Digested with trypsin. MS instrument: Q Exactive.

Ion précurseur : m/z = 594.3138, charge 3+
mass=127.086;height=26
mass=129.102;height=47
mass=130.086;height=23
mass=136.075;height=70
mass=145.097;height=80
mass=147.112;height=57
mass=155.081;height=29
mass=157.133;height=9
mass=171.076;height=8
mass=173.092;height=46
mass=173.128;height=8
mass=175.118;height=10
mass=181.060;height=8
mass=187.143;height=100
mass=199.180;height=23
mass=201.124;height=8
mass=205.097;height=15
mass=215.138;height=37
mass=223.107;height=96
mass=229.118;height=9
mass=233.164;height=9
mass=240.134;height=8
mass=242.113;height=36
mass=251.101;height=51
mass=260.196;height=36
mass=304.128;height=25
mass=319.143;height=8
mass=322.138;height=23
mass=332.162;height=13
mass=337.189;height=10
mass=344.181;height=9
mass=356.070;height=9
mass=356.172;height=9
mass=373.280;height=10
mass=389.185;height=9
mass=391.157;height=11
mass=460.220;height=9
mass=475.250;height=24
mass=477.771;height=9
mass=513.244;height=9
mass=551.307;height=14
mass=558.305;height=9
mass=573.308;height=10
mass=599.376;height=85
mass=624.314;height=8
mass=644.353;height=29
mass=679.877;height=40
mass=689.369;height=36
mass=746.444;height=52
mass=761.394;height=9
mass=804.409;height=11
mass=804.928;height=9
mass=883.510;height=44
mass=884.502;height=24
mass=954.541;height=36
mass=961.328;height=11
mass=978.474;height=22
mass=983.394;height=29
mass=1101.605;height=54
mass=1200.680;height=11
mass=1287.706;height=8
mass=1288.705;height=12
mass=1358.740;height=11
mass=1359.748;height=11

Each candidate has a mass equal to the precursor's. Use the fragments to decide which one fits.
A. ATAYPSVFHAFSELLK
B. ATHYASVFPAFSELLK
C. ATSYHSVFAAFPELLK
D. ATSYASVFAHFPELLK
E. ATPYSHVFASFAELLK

ATSYASVFAHFPELLK, listed as D. Counting the matched b and y ions gives 6 for A, 6 for B, 11 for C, 18 for D and 6 for E.

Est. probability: 0.99
Marked peaks:
129.102 → y1-H2O
130.086 → y1-NH3
136.075 → Y immonium
145.097 → a2
147.112 → y1
155.081 → b2-H2O
173.092 → b2
187.143 → y3++
223.107 → internal-SY-CO
242.113 → b3-H2O
251.101 → internal-SY
260.196 → y2
304.128 → internal-SYA-H2O
322.138 → internal-SYA
356.172 → internal-FAH
373.280 → y3
477.771 → y8++
551.307 → y9++
599.376 → y5
644.353 → y11++
679.877 → y12++
746.444 → y6
804.928 → y14++
883.510 → y7
954.541 → y8
1101.605 → y9
1200.680 → y10
1287.706 → y11
1288.705 → y11 isotope
1358.740 → y12
1359.748 → y12 isotope